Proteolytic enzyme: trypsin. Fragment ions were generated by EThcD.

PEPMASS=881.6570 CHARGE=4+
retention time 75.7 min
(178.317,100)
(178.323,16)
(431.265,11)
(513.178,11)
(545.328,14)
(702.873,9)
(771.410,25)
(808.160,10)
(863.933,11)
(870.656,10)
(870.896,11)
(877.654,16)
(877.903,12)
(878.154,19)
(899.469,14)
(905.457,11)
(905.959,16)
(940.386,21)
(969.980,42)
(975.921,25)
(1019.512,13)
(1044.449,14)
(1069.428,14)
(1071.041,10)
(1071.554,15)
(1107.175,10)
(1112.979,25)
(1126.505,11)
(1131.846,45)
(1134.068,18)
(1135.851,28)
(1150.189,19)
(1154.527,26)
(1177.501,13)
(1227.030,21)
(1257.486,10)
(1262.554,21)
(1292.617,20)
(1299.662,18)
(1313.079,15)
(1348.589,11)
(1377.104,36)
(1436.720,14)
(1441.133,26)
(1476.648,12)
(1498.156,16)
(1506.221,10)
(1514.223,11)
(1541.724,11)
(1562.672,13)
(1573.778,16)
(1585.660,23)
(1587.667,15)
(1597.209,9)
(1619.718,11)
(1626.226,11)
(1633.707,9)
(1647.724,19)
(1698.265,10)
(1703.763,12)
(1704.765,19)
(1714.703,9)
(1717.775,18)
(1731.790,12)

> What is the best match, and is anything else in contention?
TSM[Oxidation]C[Carbamidomethyl]NALEEM[Oxidation]GLTVEVHHHEVATAGQNEIGVK (prob. 0.90)

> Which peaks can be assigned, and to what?
| m/z | ion |
|---|---|
| 545.328 | y(5) |
| 863.933 | y(16)(2+) |
| 771.410 | z(7) |
| 899.469 | z(9) |
| 1071.554 | z(11) |
| 1299.662 | z(13) |
| 1436.720 | z(14) |
| 1573.778 | z(15) |
| 905.457 | z(17)(2+) |
| 969.980 | z(18)(2+) |
| 1019.512 | z(19)(2+) |
| 1107.175 | z(30)(3+) |
| 1703.763 | z(31)(2+) |
| 1126.505 | b(31)(3+) |
| 513.178 | c(4) |
| 940.386 | c(8) |
| 1069.428 | c(9) |
| 1619.718 | c(29)(2+) |
| 1292.617 | y(24)-17(2+) |
| 1506.221 | y(28)-17(2+) |
| 905.959 | z(17)(2+) isotope |